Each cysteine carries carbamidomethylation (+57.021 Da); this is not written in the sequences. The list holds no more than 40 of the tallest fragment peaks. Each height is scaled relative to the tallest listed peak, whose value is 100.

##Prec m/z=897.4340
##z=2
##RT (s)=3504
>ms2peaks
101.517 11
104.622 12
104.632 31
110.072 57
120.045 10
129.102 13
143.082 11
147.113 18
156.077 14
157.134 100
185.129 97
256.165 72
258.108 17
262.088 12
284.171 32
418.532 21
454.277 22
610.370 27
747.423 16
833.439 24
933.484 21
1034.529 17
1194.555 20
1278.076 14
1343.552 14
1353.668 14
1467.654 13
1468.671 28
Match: AIAADGTCTGEHGVGLHK
Probability correct: 99%
Close rivals: none in contention
Precursor error: +0.5 ppm
Share of listed intensity explained: 73%
Backbone bonds with an ion: 11 of 17
Protein: D-lactate dehydrogenase (cytochrome) (L490_1729, A0ABR4RBY3)
Precursor neutral mass: 1792.853 Da
Stretches of unproven order: A1-I2, D5-T7, G10-E11, G13-V14, G15-L16
Peaks accounted for:
y1 147.113
y2 284.171
y4 454.277
y6 610.370
y7 747.423
y9 933.484
y10 1034.529
y11 1194.555
y14 1467.654
b2 185.129
b3 256.165
y1-H2O 129.102
a2 157.134
internal-AA 143.082
internal-AAD 258.108
immonium H 110.072

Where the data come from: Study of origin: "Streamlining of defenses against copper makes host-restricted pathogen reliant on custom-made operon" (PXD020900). This one is from Bordetella bronchiseptica. Conditions of this sample: material: cells; medium: Stainer-Scholte medium. The digesting enzyme was trypsin. Spectra from Q Exactive.